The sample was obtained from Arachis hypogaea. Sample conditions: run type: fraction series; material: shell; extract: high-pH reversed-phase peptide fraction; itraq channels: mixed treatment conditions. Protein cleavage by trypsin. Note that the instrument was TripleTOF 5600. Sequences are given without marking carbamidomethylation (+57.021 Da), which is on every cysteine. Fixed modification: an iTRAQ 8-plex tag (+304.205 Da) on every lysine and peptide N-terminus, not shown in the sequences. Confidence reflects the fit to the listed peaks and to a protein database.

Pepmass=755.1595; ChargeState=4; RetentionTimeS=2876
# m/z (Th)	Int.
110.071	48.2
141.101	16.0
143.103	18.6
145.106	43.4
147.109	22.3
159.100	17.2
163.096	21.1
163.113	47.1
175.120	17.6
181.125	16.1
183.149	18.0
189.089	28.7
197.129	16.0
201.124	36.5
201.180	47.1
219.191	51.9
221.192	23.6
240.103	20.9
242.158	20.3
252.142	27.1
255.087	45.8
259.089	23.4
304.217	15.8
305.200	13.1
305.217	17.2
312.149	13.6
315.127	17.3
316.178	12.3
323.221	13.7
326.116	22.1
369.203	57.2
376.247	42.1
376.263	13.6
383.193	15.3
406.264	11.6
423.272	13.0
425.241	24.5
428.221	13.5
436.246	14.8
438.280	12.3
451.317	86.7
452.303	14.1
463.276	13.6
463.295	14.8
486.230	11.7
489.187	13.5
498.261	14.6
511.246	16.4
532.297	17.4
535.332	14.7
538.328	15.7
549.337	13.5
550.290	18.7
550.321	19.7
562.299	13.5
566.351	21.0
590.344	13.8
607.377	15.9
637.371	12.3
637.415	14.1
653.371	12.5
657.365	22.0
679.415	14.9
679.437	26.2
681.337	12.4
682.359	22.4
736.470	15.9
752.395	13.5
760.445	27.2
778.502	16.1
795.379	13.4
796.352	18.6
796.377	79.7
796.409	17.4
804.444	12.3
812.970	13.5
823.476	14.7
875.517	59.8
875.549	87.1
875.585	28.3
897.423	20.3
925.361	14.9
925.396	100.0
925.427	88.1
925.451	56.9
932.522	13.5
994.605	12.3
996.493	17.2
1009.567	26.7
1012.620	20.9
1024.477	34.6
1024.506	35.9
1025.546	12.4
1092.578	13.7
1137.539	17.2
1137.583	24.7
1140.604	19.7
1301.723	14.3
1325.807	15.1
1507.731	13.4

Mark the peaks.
[(925.427, "b6"), (875.549, "y5"), (451.317, "y1"), (796.377, "b5"), (110.071, "imm H"), (376.247, "b1"), (1024.506, "b7"), (679.437, "y3"), (1137.583, "b8"), (425.241, "PVLD internal"), (566.351, "y2"), (1012.620, "y6"), (550.321, "b3"), (532.297, "b3-H2O"), (996.493, "a7"), (778.502, "y4"), (1325.807, "y9"), (463.276, "b2"), (812.970, "y12++"), (932.522, "y14-NH3++"), (438.280, "y5++"), (994.605, "y6-H2O")]

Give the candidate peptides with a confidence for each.
1. ASSMDEVLQQADIISLHPVLDK: 0.99

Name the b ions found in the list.
b1, b2, b3, b5, b6, b7 and b8.

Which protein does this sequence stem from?
glycerate dehydrogenase (DS421_19g670680, A0A6B9VGE8), residues 629 to 650; it is shared, with other genes numbering 2.

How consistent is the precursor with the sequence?
Against the calculated m/z of 755.1664, the error is -9.1 ppm.

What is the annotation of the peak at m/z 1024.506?
The peak at m/z 1024.506 comes from b7, that is, the first 7 residues (ASSMDEV), charge 1+.